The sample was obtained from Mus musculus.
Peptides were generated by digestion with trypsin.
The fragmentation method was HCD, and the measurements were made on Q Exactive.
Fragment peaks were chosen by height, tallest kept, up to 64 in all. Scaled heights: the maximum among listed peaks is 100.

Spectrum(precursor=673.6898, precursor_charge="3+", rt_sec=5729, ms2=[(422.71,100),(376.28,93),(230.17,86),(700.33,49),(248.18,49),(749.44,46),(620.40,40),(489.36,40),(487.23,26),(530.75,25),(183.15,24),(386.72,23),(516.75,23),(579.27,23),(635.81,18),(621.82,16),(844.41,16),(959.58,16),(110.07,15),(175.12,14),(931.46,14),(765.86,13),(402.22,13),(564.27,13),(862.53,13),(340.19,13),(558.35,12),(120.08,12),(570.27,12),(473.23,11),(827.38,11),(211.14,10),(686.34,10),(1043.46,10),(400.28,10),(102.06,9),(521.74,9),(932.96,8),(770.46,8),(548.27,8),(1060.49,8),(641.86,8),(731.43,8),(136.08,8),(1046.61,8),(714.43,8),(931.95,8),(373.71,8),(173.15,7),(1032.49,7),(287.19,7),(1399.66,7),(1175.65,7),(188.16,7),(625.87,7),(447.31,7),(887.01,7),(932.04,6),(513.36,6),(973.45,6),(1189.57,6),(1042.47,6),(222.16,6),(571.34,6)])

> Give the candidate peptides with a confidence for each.
[+229.1629]-GDRGNDESPIEMIK[+229.1629] - near certain

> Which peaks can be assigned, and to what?
  102.06 immonium E
  183.15 int(PI-CO)
  211.14 int(PI)
  230.17 cleaved tag
  287.19 b1
  340.19 int(PIE)
  376.28 y1
  402.22 b2
  422.71 b6 2+
  487.23 b7 2+
  489.36 y2
  521.74 b8-H2O 2+
  530.75 b8 2+
  570.27 b9-H2O 2+
  579.27 b9 2+
  620.40 y3
  635.81 b10 2+
  700.33 b11 2+
  731.43 y4-H2O
  749.44 y4
  765.86 b12 2+
  827.38 b6-NH3
  844.41 b6
  862.53 y5
  959.58 y6
  973.45 b7
  1032.49 a8
  1042.47 b8-H2O
  1043.46 b8-NH3
  1046.61 y7
  1060.49 b8
  1175.65 y8
  1399.66 b11

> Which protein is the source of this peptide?
WD repeat-containing protein 11 (Wdr11, Q8K1X1), residues 561 to 574.

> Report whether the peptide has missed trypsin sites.
The peptide has 1, after R3.